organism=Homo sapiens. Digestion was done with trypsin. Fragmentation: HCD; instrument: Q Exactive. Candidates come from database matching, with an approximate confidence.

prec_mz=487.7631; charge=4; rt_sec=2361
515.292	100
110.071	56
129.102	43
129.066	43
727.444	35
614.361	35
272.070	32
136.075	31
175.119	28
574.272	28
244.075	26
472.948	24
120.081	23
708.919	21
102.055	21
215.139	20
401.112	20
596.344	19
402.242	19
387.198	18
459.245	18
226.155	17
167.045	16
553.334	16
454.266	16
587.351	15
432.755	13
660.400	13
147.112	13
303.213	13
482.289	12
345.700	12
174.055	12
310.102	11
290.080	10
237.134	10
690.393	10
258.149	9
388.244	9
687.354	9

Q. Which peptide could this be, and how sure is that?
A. EC[Carbamidomethyl]ELPKIDVHLVPDRK
Match confidence: 99%

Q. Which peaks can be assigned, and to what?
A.
m/z 147.112: y1
m/z 303.213: y2
m/z 515.292: y4
m/z 258.149: y4^2
m/z 614.361: y5
m/z 727.444: y6
m/z 432.755: y7^2
m/z 482.289: y8^2
m/z 596.344: y10^2
m/z 708.919: y12^2
m/z 472.948: y12^3
m/z 290.080: b2
m/z 129.102: y1-18
m/z 272.070: b2-18
m/z 401.112: b3-18
m/z 102.055: a1
m/z 226.155: PK internal
m/z 237.134: VH internal
m/z 454.266: PKID internal
m/z 553.334: PKIDV internal
m/z 690.393: PKIDVH internal
m/z 110.071: immonium H